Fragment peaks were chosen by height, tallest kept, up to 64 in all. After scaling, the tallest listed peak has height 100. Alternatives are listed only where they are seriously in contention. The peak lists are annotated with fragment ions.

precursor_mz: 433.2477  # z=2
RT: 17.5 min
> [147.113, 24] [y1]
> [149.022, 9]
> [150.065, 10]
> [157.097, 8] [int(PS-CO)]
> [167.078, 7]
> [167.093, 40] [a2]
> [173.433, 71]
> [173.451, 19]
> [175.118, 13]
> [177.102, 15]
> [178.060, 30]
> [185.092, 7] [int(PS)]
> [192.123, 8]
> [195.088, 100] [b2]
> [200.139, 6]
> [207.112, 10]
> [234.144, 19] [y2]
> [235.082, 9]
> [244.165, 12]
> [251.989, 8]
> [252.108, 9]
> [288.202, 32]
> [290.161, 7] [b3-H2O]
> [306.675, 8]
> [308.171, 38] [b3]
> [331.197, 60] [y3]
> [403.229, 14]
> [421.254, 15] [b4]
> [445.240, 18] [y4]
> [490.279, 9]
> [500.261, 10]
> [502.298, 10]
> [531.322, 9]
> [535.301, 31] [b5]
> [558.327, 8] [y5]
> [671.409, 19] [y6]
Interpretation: GHLLNPSK
Probability correct: 0.99
PTMs: none; Molecular formula: C38H64N12O11; Calculated monoisotopic mass: 864.4818 Da; Mass error: -1.0 ppm; Share of listed intensity explained: 55%; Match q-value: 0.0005; Species: Clostridioides difficile

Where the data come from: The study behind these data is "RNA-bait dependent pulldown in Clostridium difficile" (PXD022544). Organism of origin: Clostridioides difficile 630. Conditions of this sample: strain: 630; material: cell lysate; extract: RNA-bait pull-down eluate (streptavidin beads). Protein digestion was performed with trypsin. Fragmentation: HCD; instrument: Orbitrap Fusion.